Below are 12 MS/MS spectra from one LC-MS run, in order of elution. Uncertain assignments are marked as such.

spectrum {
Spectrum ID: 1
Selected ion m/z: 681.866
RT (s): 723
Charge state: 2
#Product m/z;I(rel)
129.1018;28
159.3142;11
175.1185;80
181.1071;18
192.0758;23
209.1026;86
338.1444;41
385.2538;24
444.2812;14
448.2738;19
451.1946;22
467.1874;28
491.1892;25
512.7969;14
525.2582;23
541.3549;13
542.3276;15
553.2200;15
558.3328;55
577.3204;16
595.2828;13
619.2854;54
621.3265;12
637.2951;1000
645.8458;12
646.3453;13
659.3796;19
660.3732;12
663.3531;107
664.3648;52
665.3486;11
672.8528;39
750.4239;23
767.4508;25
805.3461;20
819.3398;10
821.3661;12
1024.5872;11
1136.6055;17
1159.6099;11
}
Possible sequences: {"AHEEKPERPLR isolated at M+1": "99%"}
Calculated monoisotopic mass: 1360.7211 Da | Bond coverage: 8 of 10 | Organism: Mus musculus
Annotated peaks:
209.1026 b2
175.1185 y1
338.1444 b3
672.8528 precursor-NH3++
467.1874 b4
767.4508 y6
385.2538 y3
750.4239 y6-NH3
448.2738 y7++
181.1071 a2
1136.6055 y9-NH3
577.3204 y9++
512.7969 y8++
541.3549 y4
595.2828 b5
646.3453 y10++ isotope
645.8458 y10++
1024.5872 y8

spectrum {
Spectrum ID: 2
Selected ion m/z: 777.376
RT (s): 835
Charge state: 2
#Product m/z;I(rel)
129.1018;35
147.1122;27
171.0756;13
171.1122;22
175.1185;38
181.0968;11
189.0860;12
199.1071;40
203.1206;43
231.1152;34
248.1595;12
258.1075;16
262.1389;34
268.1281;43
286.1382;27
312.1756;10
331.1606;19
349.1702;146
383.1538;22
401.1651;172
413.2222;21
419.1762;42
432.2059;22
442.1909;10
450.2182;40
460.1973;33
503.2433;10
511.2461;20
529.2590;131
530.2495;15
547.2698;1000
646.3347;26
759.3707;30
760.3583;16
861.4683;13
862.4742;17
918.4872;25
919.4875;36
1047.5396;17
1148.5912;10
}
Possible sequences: {"STSETQGPTHLTHR isolated at M+2": "75%", "STSETQ(+0.98)GPTHLTHR isolated at M+1": "10%"}
Organism: Mus musculus
Annotated peaks (first sequence):
175.1185 y1
919.4875 y8 isotope
646.3347 y5-NH3
918.4872 y8
413.2222 y3
862.4742 y7 isotope
258.1075 b3-H2O
861.4683 y7
171.0756 b2-H2O
189.0860 b2
312.1756 y2

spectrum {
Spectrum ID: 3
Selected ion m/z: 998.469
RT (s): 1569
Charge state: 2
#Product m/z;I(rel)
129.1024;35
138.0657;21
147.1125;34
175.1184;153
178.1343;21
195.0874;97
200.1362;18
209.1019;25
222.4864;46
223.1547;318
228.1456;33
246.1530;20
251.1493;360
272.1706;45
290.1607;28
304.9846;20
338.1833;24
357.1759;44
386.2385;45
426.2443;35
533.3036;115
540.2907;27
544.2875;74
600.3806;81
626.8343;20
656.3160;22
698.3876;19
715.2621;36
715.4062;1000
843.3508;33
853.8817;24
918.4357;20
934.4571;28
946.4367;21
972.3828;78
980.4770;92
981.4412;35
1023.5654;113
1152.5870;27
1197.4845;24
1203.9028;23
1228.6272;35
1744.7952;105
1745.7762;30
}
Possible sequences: {"HLSSTSDDEPLSSVNHAAK isolated at M+1": "90%"}
Calculated monoisotopic mass: 1993.9341 Da | Bond coverage: 8 of 18 | Organism: Mus musculus
Annotated peaks:
251.1493 b2
223.1547 a2
1023.5654 y10
1744.7952 y17
972.3828 b9
129.1024 y1-H2O
426.2443 y4
147.1125 y1
843.3508 b8
1152.5870 y11
540.2907 y5
338.1833 b3
853.8817 b16++

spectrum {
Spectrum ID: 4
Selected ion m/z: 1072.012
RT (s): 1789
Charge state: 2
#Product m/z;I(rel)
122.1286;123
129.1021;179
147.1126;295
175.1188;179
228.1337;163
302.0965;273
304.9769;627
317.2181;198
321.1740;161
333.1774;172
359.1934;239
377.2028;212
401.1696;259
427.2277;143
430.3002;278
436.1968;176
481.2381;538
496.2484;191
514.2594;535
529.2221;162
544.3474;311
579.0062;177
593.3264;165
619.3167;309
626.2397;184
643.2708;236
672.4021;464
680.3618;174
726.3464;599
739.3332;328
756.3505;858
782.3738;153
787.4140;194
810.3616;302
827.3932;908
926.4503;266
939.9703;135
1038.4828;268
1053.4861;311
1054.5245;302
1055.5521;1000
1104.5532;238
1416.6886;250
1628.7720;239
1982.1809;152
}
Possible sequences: {"YEGIRPAPGYPSQPDHTEK isolated at M+1": "90%"}
Calculated monoisotopic mass: 2141.0178 Da | Bond coverage: 7 of 18 | Organism: Mus musculus
Annotated peaks:
726.3464 y6
514.2594 y4
619.3167 b5
147.1126 y1
1038.4828 y9
1416.6886 b13
359.1934 y3-H2O
1628.7720 b15
1104.5532 b10
377.2028 y3
787.4140 b7
496.2484 y4-H2O
129.1021 y1-H2O

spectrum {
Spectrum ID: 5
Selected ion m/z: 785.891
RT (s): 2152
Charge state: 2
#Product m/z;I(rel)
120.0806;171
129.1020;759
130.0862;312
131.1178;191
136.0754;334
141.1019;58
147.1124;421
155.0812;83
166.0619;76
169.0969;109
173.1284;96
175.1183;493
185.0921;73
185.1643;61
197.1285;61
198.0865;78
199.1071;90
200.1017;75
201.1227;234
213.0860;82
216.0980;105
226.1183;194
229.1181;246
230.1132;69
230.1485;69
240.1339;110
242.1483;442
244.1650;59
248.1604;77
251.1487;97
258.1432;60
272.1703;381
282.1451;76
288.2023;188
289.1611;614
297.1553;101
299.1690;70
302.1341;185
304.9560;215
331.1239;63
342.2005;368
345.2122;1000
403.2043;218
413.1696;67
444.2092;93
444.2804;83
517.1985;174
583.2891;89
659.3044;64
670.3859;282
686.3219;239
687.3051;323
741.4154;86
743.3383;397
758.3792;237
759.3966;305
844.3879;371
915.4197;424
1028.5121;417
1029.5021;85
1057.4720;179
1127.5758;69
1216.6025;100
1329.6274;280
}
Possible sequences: {"LQSDVLATGPAN(+0.98)NNR": "70%", "LQSDVLATGPANN(+0.98)NR": "25%"}
Organism: Mus musculus
Annotated peaks (first sequence):
289.1611 y2
175.1183 y1
242.1483 b2
915.4197 y9
1028.5121 y10
743.3383 y7
844.3879 y8
1329.6274 y13
686.3219 y6
403.2043 y3
226.1183 internal-GPA
302.1341 internal-SDV
444.2092 b4
230.1132 internal-ATG
1127.5758 y11
331.1239 internal-QSD

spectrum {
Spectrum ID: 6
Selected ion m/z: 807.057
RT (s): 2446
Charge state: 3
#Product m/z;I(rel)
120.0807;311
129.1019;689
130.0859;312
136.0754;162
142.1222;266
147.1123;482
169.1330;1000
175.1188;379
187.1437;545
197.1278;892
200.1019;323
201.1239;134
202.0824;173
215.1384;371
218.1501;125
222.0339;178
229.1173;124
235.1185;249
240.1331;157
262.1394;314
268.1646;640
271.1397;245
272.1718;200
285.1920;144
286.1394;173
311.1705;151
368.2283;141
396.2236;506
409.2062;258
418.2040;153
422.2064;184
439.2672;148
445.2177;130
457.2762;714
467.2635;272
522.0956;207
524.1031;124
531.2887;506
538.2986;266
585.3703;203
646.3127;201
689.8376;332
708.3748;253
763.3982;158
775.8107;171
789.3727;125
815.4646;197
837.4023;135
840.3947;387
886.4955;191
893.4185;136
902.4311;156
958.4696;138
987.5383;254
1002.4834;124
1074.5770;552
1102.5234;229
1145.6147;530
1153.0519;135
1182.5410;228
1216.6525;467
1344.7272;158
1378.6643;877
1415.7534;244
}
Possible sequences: {"ITSNSLETGHPVENVGHDLGGER isolated at M+1": "99%"}
Calculated monoisotopic mass: 2417.1571 Da | Bond coverage: 11 of 22 | Organism: Mus musculus
Annotated peaks:
197.1278 b2-H2O
1378.6643 y13
187.1437 a2
531.2887 y5
840.3947 y8
175.1188 y1
215.1384 b2
689.8376 y13++
271.1397 internal-NVG
1102.5234 y21++
1182.5410 y11
646.3127 y6
286.1394 internal-DLG
418.2040 y4
958.4696 y18++
893.4185 y17-NH3++
837.4023 y16++
1153.0519 y22++

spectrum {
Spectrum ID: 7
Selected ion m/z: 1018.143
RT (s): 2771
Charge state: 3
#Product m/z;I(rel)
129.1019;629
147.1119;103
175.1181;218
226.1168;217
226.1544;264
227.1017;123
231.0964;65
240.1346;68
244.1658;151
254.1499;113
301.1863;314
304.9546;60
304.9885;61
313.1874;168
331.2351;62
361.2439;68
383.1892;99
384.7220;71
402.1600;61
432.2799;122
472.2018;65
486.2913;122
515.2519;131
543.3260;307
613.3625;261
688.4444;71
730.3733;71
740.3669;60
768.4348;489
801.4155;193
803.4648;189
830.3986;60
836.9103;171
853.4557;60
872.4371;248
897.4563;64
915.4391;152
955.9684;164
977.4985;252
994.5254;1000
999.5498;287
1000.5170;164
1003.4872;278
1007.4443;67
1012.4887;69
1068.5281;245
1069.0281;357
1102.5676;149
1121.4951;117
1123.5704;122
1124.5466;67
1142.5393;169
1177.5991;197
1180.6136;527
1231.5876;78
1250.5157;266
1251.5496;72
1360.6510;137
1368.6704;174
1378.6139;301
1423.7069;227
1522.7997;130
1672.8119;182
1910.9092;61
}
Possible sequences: {"TADSDRDVFNEKPSKEEVMAATQAEGPK isolated at M+2": "99%"}
Calculated monoisotopic mass: 3049.4299 Da | Bond coverage: 14 of 27 | Organism: Mus musculus
Annotated peaks:
129.1019 y1-H2O
301.1863 y3
1378.6139 b12
1003.4872 y10
1250.5157 b11
226.1544 y2-H2O
872.4371 y9
801.4155 y8
1672.8119 y16
836.9103 y16++
313.1874 internal-KPS
244.1658 y2
1102.5676 y11
1360.6510 y13
1121.4951 b10
147.1119 y1
1231.5876 y12
730.3733 y7
1007.4443 b9

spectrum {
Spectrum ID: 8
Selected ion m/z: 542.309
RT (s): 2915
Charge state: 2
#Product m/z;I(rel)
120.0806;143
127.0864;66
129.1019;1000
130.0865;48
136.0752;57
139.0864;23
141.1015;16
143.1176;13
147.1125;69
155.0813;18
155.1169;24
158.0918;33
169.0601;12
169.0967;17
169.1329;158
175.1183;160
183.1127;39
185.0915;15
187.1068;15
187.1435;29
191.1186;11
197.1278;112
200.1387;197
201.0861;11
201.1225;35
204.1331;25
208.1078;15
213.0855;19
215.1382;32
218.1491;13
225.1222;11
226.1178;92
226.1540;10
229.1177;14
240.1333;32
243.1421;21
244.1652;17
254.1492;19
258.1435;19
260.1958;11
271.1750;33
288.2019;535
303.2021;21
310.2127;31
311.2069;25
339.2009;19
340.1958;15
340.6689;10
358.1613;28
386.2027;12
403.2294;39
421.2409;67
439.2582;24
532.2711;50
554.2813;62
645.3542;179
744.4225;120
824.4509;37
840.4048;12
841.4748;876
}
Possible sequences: {"(+43.01)-AKPVLEDLR": "90%"}
Calculated monoisotopic mass: 1082.6084 Da | Bond coverage: 7 of 8 | Organism: Bos taurus
Annotated peaks:
841.4748 y7
288.2019 y2
645.3542 y5
175.1183 y1
169.1329 internal-PV-CO
744.4225 y6
197.1278 internal-PV
226.1178 b2-NH3
421.2409 y7++
554.2813 internal-PVLED
532.2711 y4
403.2294 y3
824.4509 y7-NH3
201.1225 internal-DL-CO
158.0918 y1-NH3
271.1750 y2-NH3
310.2127 internal-PVL
358.1613 internal-LED
243.1421 b2
340.1958 b3
229.1177 internal-DL
386.2027 y3-NH3
226.1540 internal-KP

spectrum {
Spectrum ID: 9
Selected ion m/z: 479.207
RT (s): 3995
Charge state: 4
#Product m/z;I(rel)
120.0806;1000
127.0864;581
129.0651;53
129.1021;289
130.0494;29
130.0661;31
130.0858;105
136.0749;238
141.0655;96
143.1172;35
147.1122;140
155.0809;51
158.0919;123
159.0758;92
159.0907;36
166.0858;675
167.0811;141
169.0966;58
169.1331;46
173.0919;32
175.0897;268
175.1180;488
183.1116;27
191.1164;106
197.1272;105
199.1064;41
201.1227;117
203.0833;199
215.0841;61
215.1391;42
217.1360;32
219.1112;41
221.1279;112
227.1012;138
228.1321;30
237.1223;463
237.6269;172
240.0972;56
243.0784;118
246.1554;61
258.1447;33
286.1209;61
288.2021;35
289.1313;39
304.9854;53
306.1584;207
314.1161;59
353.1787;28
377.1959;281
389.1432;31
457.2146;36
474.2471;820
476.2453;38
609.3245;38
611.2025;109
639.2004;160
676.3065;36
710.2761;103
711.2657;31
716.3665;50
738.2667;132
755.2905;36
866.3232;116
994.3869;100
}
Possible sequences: {"AMADPEVQQIMSDPAMR + an aluminium ion in place of three protons (+23.958 Da) (site open)": "90%"}
Organism: Mus musculus
Annotated peaks:
474.2471 y4
175.1180 y1
377.1959 y3
175.0897 a2
306.1584 y2
203.0833 b2
237.6269 y4++
639.2004 b6
738.2667 b7
158.0919 y1-NH3
866.3232 b8
611.2025 a6
710.2761 a7
994.3869 b9
289.1313 y2-NH3
676.3065 y6
457.2146 y4-NH3
389.1432 b4

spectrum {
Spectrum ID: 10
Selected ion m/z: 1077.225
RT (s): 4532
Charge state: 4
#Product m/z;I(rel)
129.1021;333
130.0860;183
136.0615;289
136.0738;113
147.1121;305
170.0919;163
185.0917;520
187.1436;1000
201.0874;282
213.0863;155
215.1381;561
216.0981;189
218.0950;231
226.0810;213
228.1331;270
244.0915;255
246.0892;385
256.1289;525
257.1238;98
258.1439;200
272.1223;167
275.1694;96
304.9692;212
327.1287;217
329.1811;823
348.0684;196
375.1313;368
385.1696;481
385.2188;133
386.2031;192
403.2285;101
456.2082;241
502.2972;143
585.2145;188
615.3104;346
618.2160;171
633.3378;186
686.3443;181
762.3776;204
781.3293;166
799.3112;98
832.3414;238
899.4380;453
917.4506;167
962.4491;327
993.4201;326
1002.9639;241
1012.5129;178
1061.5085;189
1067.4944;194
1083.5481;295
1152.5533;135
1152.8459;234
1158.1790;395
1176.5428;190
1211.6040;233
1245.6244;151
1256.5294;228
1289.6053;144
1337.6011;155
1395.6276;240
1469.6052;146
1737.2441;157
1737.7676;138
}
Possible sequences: {"TLNMENEPDNEEVDEATRPN(+0.98)GDYDTELQALHEMVQQK isolated at M+2": "80%", "TLNMENEPDN(+0.98)EEVDEATRPNGDYDTELQALHEMVQQK isolated at M+2": "5%"}
Organism: Mus musculus
Annotated peaks (first sequence):
187.1436 a2
329.1811 b3
215.1381 b2
899.4380 y7
1158.1790 y30+++
375.1313 internal-NME
129.1021 y1-H2O
147.1121 y1
1083.5481 y9
1002.9639 y17++
832.3414 b7
1211.6040 y10
327.1287 internal-PDN
762.3776 y6
258.1439 y2-NH3
386.2031 y3-NH3
585.2145 internal-PDNEE
633.3378 y5
130.0860 y1-NH3
1012.5129 y8
1337.6011 y23++
502.2972 y4
385.2188 y3-H2O
136.0738 Y immonium
403.2285 y3
275.1694 y2

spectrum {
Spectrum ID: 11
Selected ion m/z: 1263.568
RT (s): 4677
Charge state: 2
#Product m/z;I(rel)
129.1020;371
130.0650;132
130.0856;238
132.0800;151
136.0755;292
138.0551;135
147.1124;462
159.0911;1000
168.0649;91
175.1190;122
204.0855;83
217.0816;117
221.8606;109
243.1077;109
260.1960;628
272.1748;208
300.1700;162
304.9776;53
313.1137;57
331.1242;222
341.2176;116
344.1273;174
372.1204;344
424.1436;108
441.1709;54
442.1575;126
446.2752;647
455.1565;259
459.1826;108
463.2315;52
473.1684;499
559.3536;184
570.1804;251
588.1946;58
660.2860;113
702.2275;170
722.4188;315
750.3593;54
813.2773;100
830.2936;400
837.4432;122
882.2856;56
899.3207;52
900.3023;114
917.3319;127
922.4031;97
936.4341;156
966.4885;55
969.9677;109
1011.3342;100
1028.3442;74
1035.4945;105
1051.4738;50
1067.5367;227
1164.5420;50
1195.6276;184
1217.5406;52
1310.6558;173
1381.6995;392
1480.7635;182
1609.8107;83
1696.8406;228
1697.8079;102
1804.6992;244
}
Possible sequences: {"C(+39.99)DITDNQSEVADKTEDYLWLK": "70%"}
Annotated peaks:
159.0911 W immonium
446.2752 y3
260.1960 y2
473.1684 b4
147.1124 y1
830.2936 b7
1381.6995 y11
129.1020 y1-H2O
372.1204 b3
722.4188 y5
136.0755 Y immonium
455.1565 b4-H2O
570.1804 b5-H2O
1804.6992 b16
130.0856 y1-NH3
1696.8406 y14
1067.5367 y8
331.1242 internal-TDN
272.1748 internal-LW-CO
1195.6276 y9
559.3536 y4
1480.7635 y12
344.1273 a3
1310.6558 y10
702.2275 b6
300.1700 internal-LW
917.3319 b8
837.4432 y6
217.0816 internal-TD
900.3023 b8-NH3
243.1077 internal-NQ
969.9677 y16++
459.1826 internal-TDNQ
813.2773 b7-NH3
1609.8107 y13
1028.3442 b9-H2O
588.1946 b5
313.1137 internal-TDN-H2O
966.4885 y7
899.3207 b8-H2O
463.2315 internal-YLW

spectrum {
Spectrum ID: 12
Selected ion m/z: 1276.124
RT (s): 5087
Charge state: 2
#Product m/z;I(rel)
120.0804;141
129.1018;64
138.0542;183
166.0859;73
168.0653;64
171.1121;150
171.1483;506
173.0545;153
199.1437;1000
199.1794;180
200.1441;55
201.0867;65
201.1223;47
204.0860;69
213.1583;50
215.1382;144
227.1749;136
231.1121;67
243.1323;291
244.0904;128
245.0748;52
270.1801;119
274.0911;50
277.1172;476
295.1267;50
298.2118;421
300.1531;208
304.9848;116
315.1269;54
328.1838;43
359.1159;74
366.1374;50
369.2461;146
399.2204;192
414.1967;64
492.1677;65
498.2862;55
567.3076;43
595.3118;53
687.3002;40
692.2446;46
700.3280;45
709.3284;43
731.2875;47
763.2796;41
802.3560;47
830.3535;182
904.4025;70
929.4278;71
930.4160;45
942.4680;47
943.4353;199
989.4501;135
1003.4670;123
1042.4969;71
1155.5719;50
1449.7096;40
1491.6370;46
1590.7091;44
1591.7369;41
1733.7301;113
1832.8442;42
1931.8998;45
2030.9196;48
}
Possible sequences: {"VVVAENFDDIVNEEDKDVLIEF": "90%"}
Calculated monoisotopic mass: 2550.2377 Da | Bond coverage: 10 of 21 | Organism: Mus musculus
Annotated peaks:
199.1437 b2
171.1483 a2
277.1172 y2-H2O
298.2118 b3
243.1323 internal-IE
300.1531 internal-VAE
399.2204 internal-VVAE
199.1794 internal-LI-CO
171.1121 internal-VA
369.2461 b4
215.1382 internal-IE-CO
120.0804 F immonium
227.1749 internal-LI
989.4501 b9
244.0904 internal-EN
270.1801 internal-VVA
166.0859 y1
201.0867 internal-AE
492.1677 internal-NFDD
414.1967 internal-VAEN
498.2862 b5
315.1269 internal-AEN
595.3118 b6-NH3
245.0748 internal-ED
295.1267 y2
213.1583 internal-IV
2030.9196 b18
1931.8998 b17
328.1838 internal-DIV
1449.7096 y12

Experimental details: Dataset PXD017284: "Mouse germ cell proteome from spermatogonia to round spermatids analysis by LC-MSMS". The origin of the sample is Mus musculus. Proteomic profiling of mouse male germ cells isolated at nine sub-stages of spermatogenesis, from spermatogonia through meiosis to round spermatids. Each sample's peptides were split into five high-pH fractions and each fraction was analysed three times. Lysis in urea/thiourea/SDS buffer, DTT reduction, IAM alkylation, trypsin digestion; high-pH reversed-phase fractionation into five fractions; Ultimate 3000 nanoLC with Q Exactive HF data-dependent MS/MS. Sample details: material: male germ cells; fraction: fraction 1. Digestion enzyme: trypsin. How were the spectra acquired? On Q Exactive HF, using HCD.